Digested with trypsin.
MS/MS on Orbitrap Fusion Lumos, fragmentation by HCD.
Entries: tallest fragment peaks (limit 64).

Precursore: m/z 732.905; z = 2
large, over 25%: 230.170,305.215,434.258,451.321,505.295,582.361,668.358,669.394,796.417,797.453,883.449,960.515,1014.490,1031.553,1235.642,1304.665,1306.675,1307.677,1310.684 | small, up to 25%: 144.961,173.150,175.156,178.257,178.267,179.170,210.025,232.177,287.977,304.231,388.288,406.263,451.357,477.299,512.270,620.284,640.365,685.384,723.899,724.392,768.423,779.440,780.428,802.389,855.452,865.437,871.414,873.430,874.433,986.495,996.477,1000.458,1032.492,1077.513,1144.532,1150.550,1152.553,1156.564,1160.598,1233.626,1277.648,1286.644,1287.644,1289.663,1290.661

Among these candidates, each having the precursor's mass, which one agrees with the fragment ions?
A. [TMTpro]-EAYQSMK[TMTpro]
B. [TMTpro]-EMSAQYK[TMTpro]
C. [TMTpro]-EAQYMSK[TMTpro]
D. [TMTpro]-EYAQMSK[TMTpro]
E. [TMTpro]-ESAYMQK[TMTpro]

Option A. The matched b and y ions number 12 for A, 4 for B, 8 for C, 8 for D and 4 for E.

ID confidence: 0.99
Peak identities: 434.26 b1 | 796.42 b4 | 669.39 y3 | 451.32 y1 | 668.36 b3 | 505.30 b2 | 883.45 b5 | 1031.55 y6 | 797.45 y4 | 582.36 y2 | 960.52 y5 | 305.22 whole tag | 1014.49 b6 | 640.37 a3 | 406.26 a1 | 768.42 a4 | 865.44 b5-H2O | 780.43 y4-NH3 | 996.48 b6-H2O | 986.50 a6 | 477.30 a2 | 855.45 a5 | 723.90 precursor-H2O++ | 779.44 y4-H2O | 724.39 precursor-NH3++